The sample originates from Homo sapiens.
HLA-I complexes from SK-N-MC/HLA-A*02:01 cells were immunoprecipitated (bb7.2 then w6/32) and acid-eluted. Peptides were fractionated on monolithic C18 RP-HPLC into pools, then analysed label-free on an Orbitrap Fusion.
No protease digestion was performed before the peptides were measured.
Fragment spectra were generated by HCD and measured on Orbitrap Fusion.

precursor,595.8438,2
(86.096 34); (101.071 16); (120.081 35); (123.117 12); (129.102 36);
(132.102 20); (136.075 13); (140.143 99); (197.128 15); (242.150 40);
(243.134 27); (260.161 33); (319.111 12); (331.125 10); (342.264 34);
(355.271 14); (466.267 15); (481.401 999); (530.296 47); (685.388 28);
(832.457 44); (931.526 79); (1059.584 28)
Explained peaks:
- b8, 931.526
- b9^2+, 530.296
- b7, 832.457
- y2-18, 242.150
- imm. F, 120.081
- imm. L/I, 86.096
- y2, 260.161
- b6, 685.388
- b9, 1059.584
- y2-17, 243.134
- y1, 132.102
- imm. Q, 101.071
- b8^2+, 466.267
- b3, 355.271
- internal SQD, 331.125
ID: KLLSQDFVQI - near certain, 99%
Modified residues: none
Protein: Probable ATP-dependent RNA helicase DDX6 (DDX6, P26196)
Stretches of unproven order: K1-L3, S4-D6